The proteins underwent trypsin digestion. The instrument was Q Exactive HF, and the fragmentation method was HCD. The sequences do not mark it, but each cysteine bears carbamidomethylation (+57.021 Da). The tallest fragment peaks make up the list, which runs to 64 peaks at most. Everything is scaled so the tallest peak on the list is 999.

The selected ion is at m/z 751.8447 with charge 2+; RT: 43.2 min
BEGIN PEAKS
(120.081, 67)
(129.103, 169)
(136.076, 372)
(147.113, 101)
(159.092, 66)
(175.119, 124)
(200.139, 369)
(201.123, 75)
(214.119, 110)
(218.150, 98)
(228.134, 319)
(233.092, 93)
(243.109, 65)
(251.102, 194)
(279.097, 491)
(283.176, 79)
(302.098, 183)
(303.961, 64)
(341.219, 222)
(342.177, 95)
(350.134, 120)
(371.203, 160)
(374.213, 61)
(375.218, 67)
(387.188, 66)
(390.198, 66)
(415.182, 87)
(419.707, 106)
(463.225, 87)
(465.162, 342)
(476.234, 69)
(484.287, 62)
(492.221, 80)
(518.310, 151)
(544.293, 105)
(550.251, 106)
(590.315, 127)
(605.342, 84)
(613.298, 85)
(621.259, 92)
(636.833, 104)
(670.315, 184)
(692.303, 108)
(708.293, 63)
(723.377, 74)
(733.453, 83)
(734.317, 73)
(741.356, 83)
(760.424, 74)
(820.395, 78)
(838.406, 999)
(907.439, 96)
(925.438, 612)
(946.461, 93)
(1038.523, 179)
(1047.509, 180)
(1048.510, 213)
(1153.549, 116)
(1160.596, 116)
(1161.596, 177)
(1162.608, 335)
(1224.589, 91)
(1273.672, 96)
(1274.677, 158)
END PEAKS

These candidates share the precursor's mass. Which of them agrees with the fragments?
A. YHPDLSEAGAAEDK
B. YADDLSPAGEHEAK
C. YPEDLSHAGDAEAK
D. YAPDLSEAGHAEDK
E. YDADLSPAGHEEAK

E (YDADLSPAGHEEAK). Totals of matched b and y ions: 2 for A, 13 for B, 3 for C, 2 for D and 16 for E.

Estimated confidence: firm, 99%
Fragment assignments: y_8 = 838.406, y_9 = 925.438, b_2 = 279.097, immonium Y = 136.076, y_2-H2O = 200.139, b_4 = 465.162, a_2 = 251.102, y_6 = 670.315, int DAD = 302.098, y_10 = 1038.523, y_1-H2O = 129.103, b_3 = 350.134, y_11 = 1153.549, y_8++ = 419.707, y_1 = 147.113, y_2 = 218.150, int PAGHEE = 621.259, y_12 = 1224.589, y_9++ = 463.225, int DADL = 415.182, y_5 = 613.298, y_7 = 741.356, int PAGHE = 492.221, y_8-H2O = 820.395, y_2-NH3 = 201.123, y_4 = 476.234, int ADLS = 387.188